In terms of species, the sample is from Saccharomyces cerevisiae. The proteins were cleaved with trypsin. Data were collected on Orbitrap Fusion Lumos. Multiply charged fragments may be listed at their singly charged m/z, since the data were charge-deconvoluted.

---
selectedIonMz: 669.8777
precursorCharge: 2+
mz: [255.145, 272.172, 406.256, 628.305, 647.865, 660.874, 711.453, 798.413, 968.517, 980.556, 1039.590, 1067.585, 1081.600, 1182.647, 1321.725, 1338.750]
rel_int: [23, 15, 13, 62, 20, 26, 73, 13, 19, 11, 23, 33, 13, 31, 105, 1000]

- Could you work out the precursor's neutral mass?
  1337.741 Da, calculated as (m/z − 1.00728) × 2.

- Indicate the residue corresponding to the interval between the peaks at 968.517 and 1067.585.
  The residue mass of valine (V) is 99.068, which matches the gap of 99.068.

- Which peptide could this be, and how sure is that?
  RTTGPDIGVAVPR - high, 99%

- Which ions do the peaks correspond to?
  272.172 = y2 | 711.453 = y7 | 980.556 = y10 | 1081.600 = y11 | 1182.647 = y12 | 628.305 = b6 | 798.413 = b8 | 968.517 = b10 | 1067.585 = b11 | 255.145 = y2-NH3 | 1039.590 = a11 | 660.874 = parent-H2O^2 | 1338.750 = parent

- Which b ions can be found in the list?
  b6, b8, b10 and b11.

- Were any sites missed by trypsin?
  Missed cleavage count: 1; located after R1.

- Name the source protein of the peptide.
  DNA-directed RNA polymerase I subunit RPA190 (RPA190, P10964), residues 1338 to 1350.

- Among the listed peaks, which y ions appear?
  y2, y7, y10, y11 and y12.